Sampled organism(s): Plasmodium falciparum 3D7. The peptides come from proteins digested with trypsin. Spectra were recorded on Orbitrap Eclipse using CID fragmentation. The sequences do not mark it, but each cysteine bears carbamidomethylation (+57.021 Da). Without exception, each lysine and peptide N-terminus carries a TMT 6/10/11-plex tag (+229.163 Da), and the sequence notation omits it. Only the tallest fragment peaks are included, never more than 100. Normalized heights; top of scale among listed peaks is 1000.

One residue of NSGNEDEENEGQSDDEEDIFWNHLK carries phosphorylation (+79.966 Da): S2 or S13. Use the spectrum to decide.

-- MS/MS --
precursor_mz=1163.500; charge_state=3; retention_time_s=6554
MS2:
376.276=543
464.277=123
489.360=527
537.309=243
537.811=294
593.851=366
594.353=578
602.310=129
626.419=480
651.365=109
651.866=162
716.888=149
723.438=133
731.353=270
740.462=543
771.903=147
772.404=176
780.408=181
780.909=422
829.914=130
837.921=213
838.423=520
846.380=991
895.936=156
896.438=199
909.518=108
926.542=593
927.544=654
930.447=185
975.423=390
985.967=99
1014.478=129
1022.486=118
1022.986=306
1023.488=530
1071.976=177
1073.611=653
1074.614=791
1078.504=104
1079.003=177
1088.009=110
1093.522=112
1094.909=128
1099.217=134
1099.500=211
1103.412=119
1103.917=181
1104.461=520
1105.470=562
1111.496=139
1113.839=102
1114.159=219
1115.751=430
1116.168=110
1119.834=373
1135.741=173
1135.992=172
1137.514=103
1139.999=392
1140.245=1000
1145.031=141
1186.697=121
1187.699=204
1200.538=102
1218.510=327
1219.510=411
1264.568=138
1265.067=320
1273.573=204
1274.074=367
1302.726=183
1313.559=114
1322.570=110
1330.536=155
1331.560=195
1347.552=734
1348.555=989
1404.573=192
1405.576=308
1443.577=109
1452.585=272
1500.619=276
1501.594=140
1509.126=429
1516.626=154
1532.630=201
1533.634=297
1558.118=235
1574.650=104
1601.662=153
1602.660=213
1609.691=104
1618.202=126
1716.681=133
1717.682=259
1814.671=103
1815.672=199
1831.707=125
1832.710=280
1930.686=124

S13 fits b6 at 846.380, b8 at 1104.461 and b10 at 1347.552; the alternative, S2, fails to. The modification is assigned to S13: NSGNEDEENEGQS(ph)DDEEDIFWNHLK.

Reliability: confident
Fragment ions: y1 376.276 | y2 489.360 | y6^2 537.309 | y6^2 isotope 537.811 | y7^2 593.851 | b4 602.310 | y3 626.419 | y8^2 651.365 | y8^2 isotope 651.866 | y4-17 723.438 | b5 731.353 | y4 740.462 | y10^2 780.408 | y11^2 837.921 | b6 846.380 | y5-17 909.518 | y5 926.542 | y5 isotope 927.544 | b7 975.423 | y15-98^2 1022.486 | y6 1073.611 | y6 isotope 1074.614 | b8 1104.461 | b8 isotope 1105.470 | y16^2 1135.992 | y7 1186.697 | b9 1218.510 | b9 isotope 1219.510 | b10-17 1330.536 | b10 1347.552 | b10 isotope 1348.555 | b11 1404.573 | b11 isotope 1405.576 | b12 1532.630 | b12 isotope 1533.634 | b13-98 1601.662 | b13-98 isotope 1602.660 | b14-98 1716.681 | b14-98 isotope 1717.682 | b14 1814.671 | b14 isotope 1815.672 | b15-98 1831.707